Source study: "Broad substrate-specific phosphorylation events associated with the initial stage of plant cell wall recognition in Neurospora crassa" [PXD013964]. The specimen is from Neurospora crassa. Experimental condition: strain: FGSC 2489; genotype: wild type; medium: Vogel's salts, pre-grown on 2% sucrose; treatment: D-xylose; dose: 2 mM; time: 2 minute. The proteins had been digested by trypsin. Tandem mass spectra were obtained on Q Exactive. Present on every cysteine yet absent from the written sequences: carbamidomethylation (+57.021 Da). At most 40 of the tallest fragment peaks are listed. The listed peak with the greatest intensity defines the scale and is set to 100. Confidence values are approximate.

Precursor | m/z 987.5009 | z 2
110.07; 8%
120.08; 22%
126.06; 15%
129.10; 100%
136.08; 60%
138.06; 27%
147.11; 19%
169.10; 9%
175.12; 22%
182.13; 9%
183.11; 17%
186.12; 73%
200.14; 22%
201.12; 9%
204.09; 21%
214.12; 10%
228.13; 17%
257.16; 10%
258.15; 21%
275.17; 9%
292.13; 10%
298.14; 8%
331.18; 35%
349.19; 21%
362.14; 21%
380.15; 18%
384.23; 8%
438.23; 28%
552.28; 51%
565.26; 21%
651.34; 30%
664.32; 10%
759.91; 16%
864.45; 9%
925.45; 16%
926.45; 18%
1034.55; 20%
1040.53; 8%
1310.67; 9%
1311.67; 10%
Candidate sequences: {"GKYSEVFEGINVVNYQK": 0.99}
Molecular formula: C90H136N22O28 | Error: -1.1 ppm | Backbone bonds with an ion: 11 of 16 | Protein match: Casein kinase II subunit alpha (cka, Q8TG13) | Location: 41-57 | Species: Neurospora crassa | Order taken from the database: G1-K2, S4-E5, F7-E8, G9-I10, N11-V12
Fragment assignments: imm(F) (120.08) | y1-H2O (129.10) | imm(Y) (136.08) | y1 (147.11) | b2-NH3 (169.10) | b2 (186.12) | int IN-CO (200.14) | int NV (214.12) | int IN (228.13) | y2-H2O (257.16) | y2-NH3 (258.15) | y2 (275.17) | int YQ (292.13) | b3-H2O (331.18) | b3 (349.19) | int YSE-H2O (362.14) | int YSE (380.15) | int GINV (384.23) | y3 (438.23) | y4 (552.28) | b5 (565.26) | y5 (651.34) | b6 (664.32) | y7 (864.45) | y9 (1034.55) | y11 (1310.67) | y11 iso1 (1311.67)